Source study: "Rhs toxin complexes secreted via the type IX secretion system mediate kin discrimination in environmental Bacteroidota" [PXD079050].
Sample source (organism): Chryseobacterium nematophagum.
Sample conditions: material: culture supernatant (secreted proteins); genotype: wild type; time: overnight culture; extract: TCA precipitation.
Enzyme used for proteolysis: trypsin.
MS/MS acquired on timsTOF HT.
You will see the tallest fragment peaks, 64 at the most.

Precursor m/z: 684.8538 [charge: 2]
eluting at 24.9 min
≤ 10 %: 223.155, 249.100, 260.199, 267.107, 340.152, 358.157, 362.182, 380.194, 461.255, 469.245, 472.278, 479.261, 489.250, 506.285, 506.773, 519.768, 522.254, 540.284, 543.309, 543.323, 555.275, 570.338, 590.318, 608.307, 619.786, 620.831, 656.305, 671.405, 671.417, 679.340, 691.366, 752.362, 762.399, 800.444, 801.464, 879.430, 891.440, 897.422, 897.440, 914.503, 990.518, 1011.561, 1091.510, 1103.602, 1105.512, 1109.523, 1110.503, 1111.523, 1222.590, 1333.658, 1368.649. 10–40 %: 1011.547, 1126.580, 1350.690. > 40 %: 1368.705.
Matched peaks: y2+ (260.199), y4+ (472.278), y5+ (543.309), y6+ (671.405), y7+ (800.444), y8+ (914.503), y9+ (1011.547), y9++ (506.285), y10+ (1126.580), b3+ (358.157), b8+ (897.440), b10+ (1109.523), b11+ (1222.590), y10-NH3++ (555.275), b3-H2O+ (340.152), b8-H2O+ (879.430), b10-H2O+ (1091.510), parent+ (1368.705), PNEK internal (469.245)
Assignment: ELDPNEKAPDIK
Confidence: 99%
Other contenders: none
Molecular formula: C59H97N15O22 | Calculated mass: 1367.6933 Da | Explained intensity: 55% | Cleavages seen: 9 of 11 | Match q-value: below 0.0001 | Protein: Lipoprotein (D1632_13195, A0A3M7L8L6) | Protein's organism: Chryseobacterium nematophagum | Order not shown by the fragments: E1-L2, P9-D10
Probable co-eluting peptide: EHLVEATNTEVK, 2+, precursor 685.35. Ions: b2+ (267.107), b3+ (380.194), b4+ (479.261), y5+ (590.318), b5+ (608.307), b6+ (679.340), y6+ (691.366), y7+ (762.399), y8+ (891.440), y9+ (990.518), y10+ (1103.602)